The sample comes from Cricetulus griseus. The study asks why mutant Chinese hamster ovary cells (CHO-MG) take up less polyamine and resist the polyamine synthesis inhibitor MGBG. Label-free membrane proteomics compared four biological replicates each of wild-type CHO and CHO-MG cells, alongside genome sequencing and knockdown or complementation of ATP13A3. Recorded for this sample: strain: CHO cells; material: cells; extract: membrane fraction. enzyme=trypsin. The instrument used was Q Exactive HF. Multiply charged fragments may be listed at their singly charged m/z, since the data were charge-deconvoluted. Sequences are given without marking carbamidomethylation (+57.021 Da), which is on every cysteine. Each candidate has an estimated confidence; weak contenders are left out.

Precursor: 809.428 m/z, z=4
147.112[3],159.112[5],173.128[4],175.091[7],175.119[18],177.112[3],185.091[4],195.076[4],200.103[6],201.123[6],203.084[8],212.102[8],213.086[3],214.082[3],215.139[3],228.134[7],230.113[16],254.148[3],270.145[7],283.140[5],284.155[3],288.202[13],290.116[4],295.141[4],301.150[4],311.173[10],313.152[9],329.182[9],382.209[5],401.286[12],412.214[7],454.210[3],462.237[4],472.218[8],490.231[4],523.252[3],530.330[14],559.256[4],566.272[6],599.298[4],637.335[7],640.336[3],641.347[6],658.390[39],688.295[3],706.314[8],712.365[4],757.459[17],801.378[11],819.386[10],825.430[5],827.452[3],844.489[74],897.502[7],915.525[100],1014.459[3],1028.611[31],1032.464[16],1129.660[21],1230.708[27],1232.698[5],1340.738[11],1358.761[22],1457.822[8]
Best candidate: MASSLSELSGSVAQTVTQVQTTLASVQELLR (very high)
Bond coverage: 18 of 30; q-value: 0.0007; Order not fixed by the main ion series: M1-A2, S4-L5, S6-E7, S9-Q18
What each peak is: int. SL-CO at 173.128 | a2 at 175.091 | y1 at 175.119 | int. AQ at 200.103 | int. SL at 201.123 | b2 at 203.084 | int. QT-H2O at 212.102 | int. TL at 215.139 | int. QV at 228.134 | int. QT at 230.113 | int. AQT-H2O at 283.140 | y2 at 288.202 | b3 at 290.116 | int. AQT at 301.150 | int. QTV-H2O at 311.173 | int. QTV at 329.182 | y3 at 401.286 | a5 at 462.237 | b5-H2O at 472.218 | b5 at 490.231 | y4 at 530.330 | b6-H2O at 559.256 | y5 at 658.390 | b7-H2O at 688.295 | b7 at 706.314 | y6 at 757.459 | b8-H2O at 801.378 | b8 at 819.386 | y7-NH3 at 827.452 | y7 at 844.489 | y8-H2O at 897.502 | y8 at 915.525 | y9 at 1028.611 | b11-H2O at 1032.464 | y10 at 1129.660 | y11 at 1230.708 | y12-H2O at 1340.738 | y12 at 1358.761 | y13 at 1457.822